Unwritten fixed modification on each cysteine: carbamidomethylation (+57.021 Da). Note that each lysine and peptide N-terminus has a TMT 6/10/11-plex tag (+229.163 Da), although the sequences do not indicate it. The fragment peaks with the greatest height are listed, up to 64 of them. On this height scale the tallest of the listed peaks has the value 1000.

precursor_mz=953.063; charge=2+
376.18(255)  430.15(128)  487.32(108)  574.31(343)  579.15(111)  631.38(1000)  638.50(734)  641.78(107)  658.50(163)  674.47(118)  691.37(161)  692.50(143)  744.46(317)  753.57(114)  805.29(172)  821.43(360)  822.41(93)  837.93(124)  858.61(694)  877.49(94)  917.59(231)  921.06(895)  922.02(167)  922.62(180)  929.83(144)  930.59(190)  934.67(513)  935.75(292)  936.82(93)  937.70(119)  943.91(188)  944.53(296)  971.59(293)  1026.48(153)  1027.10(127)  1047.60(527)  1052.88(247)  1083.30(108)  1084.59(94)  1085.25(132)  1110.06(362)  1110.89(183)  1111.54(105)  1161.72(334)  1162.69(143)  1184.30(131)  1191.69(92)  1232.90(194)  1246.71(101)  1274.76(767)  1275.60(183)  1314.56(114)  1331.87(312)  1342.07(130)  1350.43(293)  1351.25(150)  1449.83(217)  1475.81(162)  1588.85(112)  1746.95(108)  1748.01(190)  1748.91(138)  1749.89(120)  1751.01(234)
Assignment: SLGGNYLLNIGPTK
Probability correct: 99%
Mods: only the fixed ones
Elemental formula: C81[13C]8H147N19[15N]2O24
Monoisotopic mass: 1904.1137 Da
Explained intensity: 49%
Backbone bonds with an ion: 11 of 13
Peak annotations:
mz,ion
631.38,y4
1274.76,b10
858.61,y6
1047.60,b8
934.67,b7
821.43,b6
574.31,y3
1161.72,b9
744.46,y5
1331.87,b11
971.59,y7
935.75,b7 13C
376.18,y1
943.91,prec-H2O(2+)
1275.60,b10 13C
658.50,b5
1475.81,y12
1162.69,b9 13C
430.15,b2
1588.85,y13
487.32,b3
1246.71,a10
1084.59,y8
822.41,b6 13C

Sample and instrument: The sample material stems from Homo sapiens. Sample details: material: bronchoalveolar lavage fluid supernatant; mixed groups: active TB pretreatment and end of treatment in one TMT set; extract: albumin and IgG depleted, C18 StageTip fractionated peptides; fraction: fraction 9. Cleavage enzyme: trypsin. Mass spectrometer: Orbitrap Fusion Lumos. Fragmentation method: CID. Fragment masses are of low resolution, good to about 0.5 m/z.